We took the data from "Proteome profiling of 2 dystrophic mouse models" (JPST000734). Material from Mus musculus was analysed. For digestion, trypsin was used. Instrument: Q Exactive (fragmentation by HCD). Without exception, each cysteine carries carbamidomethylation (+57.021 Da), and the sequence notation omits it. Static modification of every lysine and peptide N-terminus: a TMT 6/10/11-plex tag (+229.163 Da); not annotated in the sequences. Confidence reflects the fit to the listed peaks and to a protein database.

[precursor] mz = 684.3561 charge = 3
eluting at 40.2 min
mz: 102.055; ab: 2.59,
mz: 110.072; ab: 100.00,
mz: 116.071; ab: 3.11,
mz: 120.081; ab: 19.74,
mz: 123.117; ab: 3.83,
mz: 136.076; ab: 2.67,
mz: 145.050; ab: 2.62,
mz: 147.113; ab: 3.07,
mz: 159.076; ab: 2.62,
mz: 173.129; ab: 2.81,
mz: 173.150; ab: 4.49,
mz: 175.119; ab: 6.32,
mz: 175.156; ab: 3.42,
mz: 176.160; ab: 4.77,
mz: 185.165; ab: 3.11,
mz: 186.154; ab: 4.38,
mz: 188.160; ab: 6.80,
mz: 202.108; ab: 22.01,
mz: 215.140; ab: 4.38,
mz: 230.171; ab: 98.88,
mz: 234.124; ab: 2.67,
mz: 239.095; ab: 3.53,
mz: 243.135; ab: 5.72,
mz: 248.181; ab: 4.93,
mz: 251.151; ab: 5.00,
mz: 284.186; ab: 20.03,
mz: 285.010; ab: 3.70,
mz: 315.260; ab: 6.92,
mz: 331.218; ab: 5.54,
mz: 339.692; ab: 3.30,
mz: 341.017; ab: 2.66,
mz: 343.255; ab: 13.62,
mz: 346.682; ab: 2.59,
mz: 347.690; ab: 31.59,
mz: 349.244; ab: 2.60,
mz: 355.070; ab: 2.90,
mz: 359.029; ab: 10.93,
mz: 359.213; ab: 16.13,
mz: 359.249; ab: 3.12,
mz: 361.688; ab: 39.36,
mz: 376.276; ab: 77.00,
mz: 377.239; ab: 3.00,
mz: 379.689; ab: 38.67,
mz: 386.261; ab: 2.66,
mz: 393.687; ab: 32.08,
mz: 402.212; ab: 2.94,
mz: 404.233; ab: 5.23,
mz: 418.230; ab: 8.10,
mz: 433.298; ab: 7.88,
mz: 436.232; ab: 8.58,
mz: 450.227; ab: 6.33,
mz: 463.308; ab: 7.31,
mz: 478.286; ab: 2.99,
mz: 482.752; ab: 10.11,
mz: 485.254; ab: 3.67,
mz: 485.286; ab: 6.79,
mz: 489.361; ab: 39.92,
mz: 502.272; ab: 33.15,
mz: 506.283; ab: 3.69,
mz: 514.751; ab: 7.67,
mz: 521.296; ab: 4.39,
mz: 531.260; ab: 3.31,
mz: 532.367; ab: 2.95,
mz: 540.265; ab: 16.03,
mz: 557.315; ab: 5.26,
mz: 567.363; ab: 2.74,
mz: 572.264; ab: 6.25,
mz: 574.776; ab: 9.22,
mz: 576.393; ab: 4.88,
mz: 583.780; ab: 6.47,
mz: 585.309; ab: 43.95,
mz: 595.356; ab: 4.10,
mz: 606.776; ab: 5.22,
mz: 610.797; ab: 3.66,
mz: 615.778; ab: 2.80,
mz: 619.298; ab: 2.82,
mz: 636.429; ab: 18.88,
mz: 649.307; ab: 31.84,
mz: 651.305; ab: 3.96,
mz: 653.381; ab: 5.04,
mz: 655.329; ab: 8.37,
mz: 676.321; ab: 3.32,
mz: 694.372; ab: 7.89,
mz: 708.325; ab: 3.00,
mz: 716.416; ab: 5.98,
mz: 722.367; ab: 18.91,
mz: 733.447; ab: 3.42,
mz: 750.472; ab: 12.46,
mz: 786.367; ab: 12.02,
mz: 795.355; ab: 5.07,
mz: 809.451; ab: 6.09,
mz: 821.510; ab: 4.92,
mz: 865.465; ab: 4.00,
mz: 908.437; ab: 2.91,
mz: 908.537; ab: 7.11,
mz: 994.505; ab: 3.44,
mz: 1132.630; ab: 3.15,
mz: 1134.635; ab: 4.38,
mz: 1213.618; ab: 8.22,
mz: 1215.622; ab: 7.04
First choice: EE(me)M(ox)HLEDSANFIK, good
Elemental formula: C84[13C]8H145N19[15N]2O29S | Calculated mass: 2050.0447 Da | Cleavages seen: 12 of 12 | Taxon: Mus musculus
Matched peaks: 110.072 imm H; 230.171 tag ion; 376.276 y1; 585.309 b3-CH4SO; 489.361 y2; 502.272 b2; 393.687 b4++; 649.307 b3; 120.081 imm F; 722.367 b4-CH4SO; 636.429 y3; 359.213 b1; 750.472 y4; 786.367 b4; 514.751 b6++; 908.537 y6; 450.227 b5++; 572.264 b7++; 243.135 int(LE); 331.218 a1; 606.776 b8-H2O++; 251.151 int(HL); 821.510 y5; 215.140 int(LE-CO); 733.447 y4-NH3; 359.249 y1-NH3; 708.325 b10++; 615.778 b8++; 159.076 int(SA); 102.055 imm E